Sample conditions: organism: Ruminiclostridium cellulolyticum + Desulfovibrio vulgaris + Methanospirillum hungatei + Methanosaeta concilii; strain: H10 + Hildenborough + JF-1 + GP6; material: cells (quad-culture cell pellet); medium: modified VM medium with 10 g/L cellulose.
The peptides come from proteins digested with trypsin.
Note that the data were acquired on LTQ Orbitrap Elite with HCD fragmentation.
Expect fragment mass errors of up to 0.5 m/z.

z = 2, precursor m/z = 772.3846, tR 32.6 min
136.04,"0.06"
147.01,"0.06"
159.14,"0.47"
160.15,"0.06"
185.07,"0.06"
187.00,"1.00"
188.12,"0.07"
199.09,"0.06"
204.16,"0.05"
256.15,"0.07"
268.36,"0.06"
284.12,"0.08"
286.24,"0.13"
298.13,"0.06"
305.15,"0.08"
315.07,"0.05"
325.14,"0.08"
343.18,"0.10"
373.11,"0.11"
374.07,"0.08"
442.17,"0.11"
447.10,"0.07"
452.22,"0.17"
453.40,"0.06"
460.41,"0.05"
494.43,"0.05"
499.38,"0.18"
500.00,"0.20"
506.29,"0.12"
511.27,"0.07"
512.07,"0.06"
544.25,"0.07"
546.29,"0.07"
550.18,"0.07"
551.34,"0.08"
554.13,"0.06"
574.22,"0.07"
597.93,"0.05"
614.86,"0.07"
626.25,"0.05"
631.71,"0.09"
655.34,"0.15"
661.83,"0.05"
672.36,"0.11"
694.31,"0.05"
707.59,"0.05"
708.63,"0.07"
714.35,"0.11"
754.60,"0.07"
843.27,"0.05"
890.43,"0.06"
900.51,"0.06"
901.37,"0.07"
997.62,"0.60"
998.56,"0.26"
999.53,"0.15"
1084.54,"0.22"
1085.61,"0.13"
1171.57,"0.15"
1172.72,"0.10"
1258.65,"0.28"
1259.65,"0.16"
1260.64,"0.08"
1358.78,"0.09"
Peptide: SVVSSSPGEYVFTGK, 99%
Mods: none
Calculated monoisotopic mass: 1542.7566 Da
Error: -1.3 ppm
Explained intensity: 61%
Backbone bonds with an ion: 12 of 14
Order not fixed by the main ion series: S1-V2, G8-E9
Explained peaks: 147.01 y1+, 204.16 y2+, 305.15 y3+, 452.22 y4+, 551.34 y5+, 714.35 y6+, 900.51 y8+, 997.62 y9+, 499.38 y9++, 1084.54 y10+, 1171.57 y11+, 1258.65 y12+, 187.00 b2+, 286.24 b3+, 373.11 b4+, 442.17 b5-H2O+, 626.25 b7-H2O+, 159.14 a2+, 136.04 imm(Y), 453.40 y4+ isotope, 998.56 y9+ isotope, 1085.61 y10+ isotope, 1172.72 y11+ isotope, 1259.65 y12+ isotope